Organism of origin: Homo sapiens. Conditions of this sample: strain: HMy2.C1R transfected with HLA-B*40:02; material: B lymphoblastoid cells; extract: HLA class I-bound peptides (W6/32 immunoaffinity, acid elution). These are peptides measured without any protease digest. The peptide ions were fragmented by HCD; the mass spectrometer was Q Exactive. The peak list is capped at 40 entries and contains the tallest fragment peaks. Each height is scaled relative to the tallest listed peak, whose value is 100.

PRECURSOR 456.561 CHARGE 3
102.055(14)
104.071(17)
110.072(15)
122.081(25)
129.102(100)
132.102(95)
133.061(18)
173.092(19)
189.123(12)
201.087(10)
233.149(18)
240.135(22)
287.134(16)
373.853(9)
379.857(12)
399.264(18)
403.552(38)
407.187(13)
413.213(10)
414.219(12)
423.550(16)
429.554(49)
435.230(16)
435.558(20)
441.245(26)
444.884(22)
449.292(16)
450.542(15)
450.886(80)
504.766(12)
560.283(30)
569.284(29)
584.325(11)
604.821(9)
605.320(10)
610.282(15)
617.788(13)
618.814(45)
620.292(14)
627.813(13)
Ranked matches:
1. KEKEESM(ox)KETL [fairly high]
Modifications: oxidation on M7
Formula: C56H98N14O23S
Calculated monoisotopic mass: 1366.6650 Da
Share of listed intensity explained: 29%
Bonds covered: 3 of 10
Precursor neutral mass: 1366.661 Da
Order not fixed by the main ion series: E2-E9
Assignments: y(1) (132.10), y(2) (233.15), y(10)^2+ (620.29), b(2)-H2O (240.14), b(10)-NH3^2+ (610.28), precursor-CH4SO^3+ (435.23), precursor-NH3^3+ (450.89), imm. E (102.06)